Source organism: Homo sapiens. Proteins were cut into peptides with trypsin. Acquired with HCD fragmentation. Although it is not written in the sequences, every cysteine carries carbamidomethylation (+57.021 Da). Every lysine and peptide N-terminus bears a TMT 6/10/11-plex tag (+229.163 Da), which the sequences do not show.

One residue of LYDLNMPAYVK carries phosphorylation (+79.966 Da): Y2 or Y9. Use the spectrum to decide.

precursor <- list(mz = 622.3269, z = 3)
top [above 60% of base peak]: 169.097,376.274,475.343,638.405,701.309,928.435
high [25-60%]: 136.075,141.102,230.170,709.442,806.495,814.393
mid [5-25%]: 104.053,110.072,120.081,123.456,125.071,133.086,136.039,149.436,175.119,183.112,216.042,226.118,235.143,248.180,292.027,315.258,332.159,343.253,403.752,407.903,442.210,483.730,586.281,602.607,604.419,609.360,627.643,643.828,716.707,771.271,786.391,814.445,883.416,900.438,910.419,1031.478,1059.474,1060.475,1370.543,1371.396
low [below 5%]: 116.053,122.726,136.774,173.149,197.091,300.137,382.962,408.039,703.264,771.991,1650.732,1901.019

The site is Y2, that is, LY[Phospho]DLNMPAYVK. The modification must be on Y2, not on Y9, to fit y3 at 638.405, b3 at 701.309 and b5 at 928.435.

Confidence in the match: 99%
Ions assigned: 376.274 = y1 | 475.343 = y2 | 638.405 = y3 | 709.442 = y4 | 806.495 = y5 | 403.752 = y5(2+) | 343.253 = b1 | 586.281 = b2 | 701.309 = b3 | 814.393 = b4 | 928.435 = b5 | 1059.474 = b6 | 910.419 = b5-H2O | 315.258 = a1 | 900.438 = a5 | 1031.478 = a6 | 141.102 = internal-PA-CO | 169.097 = internal-PA | 300.137 = internal-MPA | 332.159 = internal-PAY | 104.053 = imm M | 136.075 = imm Y | 216.042 = imm Y(ph) | 230.170 = intact tag | 1060.475 = b6 13C